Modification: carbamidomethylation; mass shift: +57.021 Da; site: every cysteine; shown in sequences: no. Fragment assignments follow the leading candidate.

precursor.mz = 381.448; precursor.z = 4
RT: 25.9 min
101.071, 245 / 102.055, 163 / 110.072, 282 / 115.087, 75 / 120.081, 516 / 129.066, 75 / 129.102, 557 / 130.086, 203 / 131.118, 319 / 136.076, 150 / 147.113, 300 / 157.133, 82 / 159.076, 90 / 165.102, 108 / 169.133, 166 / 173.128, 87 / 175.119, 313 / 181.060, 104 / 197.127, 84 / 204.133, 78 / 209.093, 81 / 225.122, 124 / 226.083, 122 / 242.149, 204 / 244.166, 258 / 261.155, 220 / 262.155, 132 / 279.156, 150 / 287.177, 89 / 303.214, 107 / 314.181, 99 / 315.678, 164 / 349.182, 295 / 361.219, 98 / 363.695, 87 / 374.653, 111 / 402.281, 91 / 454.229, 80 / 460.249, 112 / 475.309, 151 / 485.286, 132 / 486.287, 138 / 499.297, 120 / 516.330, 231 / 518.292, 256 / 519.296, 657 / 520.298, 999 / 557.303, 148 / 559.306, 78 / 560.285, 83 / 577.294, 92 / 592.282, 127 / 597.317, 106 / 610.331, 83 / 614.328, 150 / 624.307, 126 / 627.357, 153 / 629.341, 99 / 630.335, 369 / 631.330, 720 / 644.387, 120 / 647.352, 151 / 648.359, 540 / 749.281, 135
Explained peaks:
ion	m/z
y1	147.113
y2	303.214
y3	402.281
y4	516.330
y5	644.387
y1-H2O	129.102
y1-NH3	130.086
y4-NH3	499.297
y5-NH3	627.357
y5-NH3 2+	314.181
b2-NH3	226.083
b6-NH3	749.281
b6-H2O 2+	374.653
a1	101.071
immonium E	102.055
immonium H	110.072
Top hit: QNQHEELQNVRK, high
Matched intensity: 24% | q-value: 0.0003 | From protein: Atlastin-2 (Atl2, Q6PA06) | Protein's organism: Mus musculus | Observed mass: 1521.763 Da | Order taken from the database: Q1-L7

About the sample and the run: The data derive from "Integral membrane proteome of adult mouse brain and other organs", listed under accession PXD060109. Material from Mus musculus was analysed. The peptides come from proteins digested with trypsin.